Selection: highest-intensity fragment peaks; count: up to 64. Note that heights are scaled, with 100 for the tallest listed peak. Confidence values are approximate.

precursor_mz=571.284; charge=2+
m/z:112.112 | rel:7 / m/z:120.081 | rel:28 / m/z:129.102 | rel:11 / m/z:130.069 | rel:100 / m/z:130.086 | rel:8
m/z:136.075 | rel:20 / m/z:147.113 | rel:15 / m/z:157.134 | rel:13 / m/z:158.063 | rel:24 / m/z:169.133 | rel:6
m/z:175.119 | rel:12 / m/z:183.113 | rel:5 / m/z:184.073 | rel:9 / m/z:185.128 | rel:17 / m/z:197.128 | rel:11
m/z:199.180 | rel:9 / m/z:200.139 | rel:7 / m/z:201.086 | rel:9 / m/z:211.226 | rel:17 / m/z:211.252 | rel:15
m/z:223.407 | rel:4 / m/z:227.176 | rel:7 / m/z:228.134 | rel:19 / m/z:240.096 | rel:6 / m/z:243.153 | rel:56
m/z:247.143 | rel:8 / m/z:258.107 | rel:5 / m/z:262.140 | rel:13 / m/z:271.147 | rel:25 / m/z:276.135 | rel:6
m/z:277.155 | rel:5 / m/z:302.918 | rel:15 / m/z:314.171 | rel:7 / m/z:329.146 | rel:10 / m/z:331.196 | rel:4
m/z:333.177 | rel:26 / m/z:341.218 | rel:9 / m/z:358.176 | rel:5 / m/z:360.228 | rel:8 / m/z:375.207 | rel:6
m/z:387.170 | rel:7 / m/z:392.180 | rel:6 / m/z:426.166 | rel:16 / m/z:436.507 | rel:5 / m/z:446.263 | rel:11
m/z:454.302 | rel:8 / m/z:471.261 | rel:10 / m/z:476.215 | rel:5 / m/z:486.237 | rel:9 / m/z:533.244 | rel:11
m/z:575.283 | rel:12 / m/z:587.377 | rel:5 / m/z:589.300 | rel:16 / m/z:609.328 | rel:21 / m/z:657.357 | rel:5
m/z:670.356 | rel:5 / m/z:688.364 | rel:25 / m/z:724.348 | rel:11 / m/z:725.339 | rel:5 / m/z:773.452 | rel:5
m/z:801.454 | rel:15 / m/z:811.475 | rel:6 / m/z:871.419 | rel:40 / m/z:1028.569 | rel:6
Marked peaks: [(120.08, "imm. F"), (129.10, "y1-H2O"), (130.07, "a1"), (130.09, "y1-NH3"), (136.08, "imm. Y"), (147.11, "y1"), (157.13, "int. LA-CO"), (158.06, "b1"), (185.13, "int. LA"), (243.15, "a2"), (262.14, "y2"), (271.15, "b2"), (277.16, "int. YL"), (333.18, "y3"), (392.18, "int. DYL"), (426.17, "int. FDY"), (446.26, "y4"), (533.24, "b4"), (609.33, "y5"), (724.35, "y6"), (871.42, "y7")]
Leading candidate: [Delta:H(2)C(2)]-MLFDYLADK
Est. probability: 85%
Not ruled out: n/a
Mods: an acetaldehyde adduct on the N-terminus; Monoisotopic mass: 1140.5525 Da; Share of listed intensity explained: 56%; Source protein: Eukaryotic translation initiation factor 3 subunit E (EIF3E, P60228); Residues: 112-120; Protein's organism: Homo sapiens; Residues whose order the peaks leave open: none

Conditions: Species sampled: Homo sapiens. Sample conditions: extract: 3-10 kDa ultrafiltration fraction. Proteins were subjected to digestion with trypsin. Spectra were recorded on Orbitrap Fusion Lumos using HCD fragmentation.